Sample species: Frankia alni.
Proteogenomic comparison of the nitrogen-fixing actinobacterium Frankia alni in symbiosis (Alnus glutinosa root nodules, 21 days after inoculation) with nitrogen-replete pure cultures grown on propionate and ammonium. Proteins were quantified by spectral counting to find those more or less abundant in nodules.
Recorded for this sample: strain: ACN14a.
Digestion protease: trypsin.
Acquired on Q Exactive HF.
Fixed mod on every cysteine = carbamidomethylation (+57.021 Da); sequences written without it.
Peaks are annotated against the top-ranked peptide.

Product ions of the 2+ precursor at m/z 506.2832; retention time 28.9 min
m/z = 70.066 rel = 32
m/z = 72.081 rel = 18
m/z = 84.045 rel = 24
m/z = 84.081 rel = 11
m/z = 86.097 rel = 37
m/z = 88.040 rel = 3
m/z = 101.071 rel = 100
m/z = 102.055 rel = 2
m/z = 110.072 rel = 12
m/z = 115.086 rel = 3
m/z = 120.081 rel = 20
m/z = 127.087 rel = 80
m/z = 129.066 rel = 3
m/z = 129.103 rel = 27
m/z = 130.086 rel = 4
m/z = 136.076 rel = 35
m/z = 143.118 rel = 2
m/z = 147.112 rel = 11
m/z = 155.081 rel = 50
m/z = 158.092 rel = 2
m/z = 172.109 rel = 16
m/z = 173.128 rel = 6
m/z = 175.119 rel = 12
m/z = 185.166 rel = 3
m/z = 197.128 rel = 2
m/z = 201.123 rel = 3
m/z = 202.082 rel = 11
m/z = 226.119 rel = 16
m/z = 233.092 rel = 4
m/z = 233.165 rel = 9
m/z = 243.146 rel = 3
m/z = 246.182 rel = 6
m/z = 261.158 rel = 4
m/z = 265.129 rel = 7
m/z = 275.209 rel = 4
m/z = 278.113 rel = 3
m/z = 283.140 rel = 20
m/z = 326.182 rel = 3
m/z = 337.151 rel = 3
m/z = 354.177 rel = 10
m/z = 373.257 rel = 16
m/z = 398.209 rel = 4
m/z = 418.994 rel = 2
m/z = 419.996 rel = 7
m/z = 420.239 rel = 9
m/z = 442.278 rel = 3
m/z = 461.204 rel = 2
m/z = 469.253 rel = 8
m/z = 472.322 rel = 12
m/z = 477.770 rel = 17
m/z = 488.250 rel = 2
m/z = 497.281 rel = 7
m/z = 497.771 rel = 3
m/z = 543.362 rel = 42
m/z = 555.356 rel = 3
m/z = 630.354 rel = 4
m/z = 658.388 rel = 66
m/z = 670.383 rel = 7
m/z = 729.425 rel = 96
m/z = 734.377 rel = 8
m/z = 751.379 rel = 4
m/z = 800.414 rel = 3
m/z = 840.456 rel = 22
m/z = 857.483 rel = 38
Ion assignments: y3 +RVV (373.257), y4 +V (472.322), y5 +A (543.362), y6 +D (658.388), y7 +A (729.425), y8 +Q (857.483), y9++ +P (477.770), b2 +GP (155.081), b3 +Q (283.140), b4 +A (354.177), b8++ (398.209), y8-NH3 (840.456), y8-H2O++ (420.239), b3-H2O (265.129), b4-NH3 (337.151), a2 (127.087), a4 (326.182), prec-H2O++ (497.281), prec-NH3++ (497.771), int PQ (226.119), Imm-P (70.066), Imm-V (72.081), Imm-Q-NH3 (84.045), Imm-D (88.040), Imm-Q (101.071)
Match: GPQADAVRVV
How sure: near certain
Modified residues: none; Elemental formula: C43H74N14O14; Monoisotopic mass: 1010.5509 Da; Mass error: +0.9 ppm; Share of listed intensity explained: 69%; Bonds covered: 8 of 9; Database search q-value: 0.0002; Source protein: Cold-shock protein nucleic acid-binding domain (cspD, Q0RT26); Position in protein: 58-67; Order not shown by the fragments: none